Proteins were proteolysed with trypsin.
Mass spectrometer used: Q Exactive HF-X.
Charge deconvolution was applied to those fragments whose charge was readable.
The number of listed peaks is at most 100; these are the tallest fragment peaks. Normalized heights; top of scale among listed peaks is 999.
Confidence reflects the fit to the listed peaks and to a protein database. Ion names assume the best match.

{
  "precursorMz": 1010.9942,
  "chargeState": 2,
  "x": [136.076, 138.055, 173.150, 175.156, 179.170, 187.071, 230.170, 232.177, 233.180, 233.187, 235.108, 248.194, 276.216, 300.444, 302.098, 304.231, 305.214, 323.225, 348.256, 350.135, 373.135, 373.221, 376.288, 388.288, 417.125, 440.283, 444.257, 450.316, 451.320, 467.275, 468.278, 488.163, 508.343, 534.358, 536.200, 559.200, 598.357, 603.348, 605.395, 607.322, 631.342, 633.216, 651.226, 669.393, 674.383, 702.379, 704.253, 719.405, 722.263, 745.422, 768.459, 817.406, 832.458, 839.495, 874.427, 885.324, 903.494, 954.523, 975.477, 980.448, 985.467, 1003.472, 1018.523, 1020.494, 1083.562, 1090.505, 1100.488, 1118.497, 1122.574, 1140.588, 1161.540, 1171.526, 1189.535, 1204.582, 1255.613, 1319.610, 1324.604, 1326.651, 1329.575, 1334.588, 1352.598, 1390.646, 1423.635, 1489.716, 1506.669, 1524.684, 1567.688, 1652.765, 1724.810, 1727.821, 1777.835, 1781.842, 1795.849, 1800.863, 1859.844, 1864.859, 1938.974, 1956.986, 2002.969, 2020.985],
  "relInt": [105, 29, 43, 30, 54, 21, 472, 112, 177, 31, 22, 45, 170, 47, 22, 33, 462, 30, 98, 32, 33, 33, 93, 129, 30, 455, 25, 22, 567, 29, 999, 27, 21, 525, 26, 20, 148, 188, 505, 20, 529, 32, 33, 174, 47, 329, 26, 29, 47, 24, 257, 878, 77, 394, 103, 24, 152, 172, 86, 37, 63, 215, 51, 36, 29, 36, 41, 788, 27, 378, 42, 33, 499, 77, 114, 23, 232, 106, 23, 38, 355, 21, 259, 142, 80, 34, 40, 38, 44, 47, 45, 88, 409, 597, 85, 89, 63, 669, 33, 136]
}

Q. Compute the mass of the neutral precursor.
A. The neutral mass is 2019.974 Da, from (m/z − 1.00728) × 2.

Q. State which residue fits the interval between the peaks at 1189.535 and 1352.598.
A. Taking the difference yields 163.063, in agreement with tyrosine (Y), residue mass 163.063.

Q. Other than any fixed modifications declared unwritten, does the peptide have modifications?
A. Yes, as follows: a TMTpro tag on the N-terminus, oxidation on M11 and a TMTpro tag on K12.

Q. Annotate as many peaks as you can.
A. 451.320 = y1 +K[TMTpro], 598.357 = y2 +M[Oxidation], 669.393 = y3 +A, 832.458 = y4 +Y, 903.494 = y5 +A, 1018.523 = y6 +D, 1204.582 = y8 +GE, 1319.610 = y9 +D, 1390.646 = y10 +A, 468.278 = b1 +[TMTpro]-Y, 631.342 = b2 +Y, 702.379 = b3 +A, 817.406 = b4 +D, 874.427 = b5 +G, 1003.472 = b6 +E, 1118.497 = b7 +D, 1189.535 = b8 +A, 1352.598 = b9 +Y, 1423.635 = b10 +A, 534.358 = y2-CH4SO, 605.395 = y3-CH4SO, 768.459 = y4-CH4SO, 839.495 = y5-CH4SO, 954.523 = y6-CH4SO, 1083.562 = y7-CH4SO, 1140.588 = y8-CH4SO, 1255.613 = y9-CH4SO, 1326.651 = y10-CH4SO, 1489.716 = y11-CH4SO, 985.467 = b6-H2O, 1100.488 = b7-H2O, 1171.526 = b8-H2O, 1334.588 = b9-H2O, 1506.669 = b11-CH4SO, 440.283 = a1, 603.348 = a2, 674.383 = a3, 975.477 = a6, 1090.505 = a7, 1161.540 = a8, 1324.604 = a9, 2020.985 = precursor, 187.071 = internal-AD, 235.108 = internal-YA, 302.098 = internal-DGE, 350.135 = internal-YAD, 373.135 = internal-ADGE, 417.125 = internal-DGED, 136.076 = Imm-Y, 305.214 = whole tag

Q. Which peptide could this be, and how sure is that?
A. [TMTpro]-YYADGEDAYAM[Oxidation]K[TMTpro]
Confidence in the match: 99%

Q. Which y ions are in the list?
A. y1, y2, y3, y4, y5, y6, y8, y9 and y10.

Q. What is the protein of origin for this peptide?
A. N-alpha-acetyltransferase 10 (NAA10, P41227), residues 137 to 148 (other genes whose proteins hold it: 1).

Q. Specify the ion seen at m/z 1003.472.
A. What appears at m/z 1003.472 is b6, namely the first 6 residues (YYADGE), charge 1+.

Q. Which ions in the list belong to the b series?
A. b1, b2, b3, b4, b5, b6, b7, b8, b9 and b10.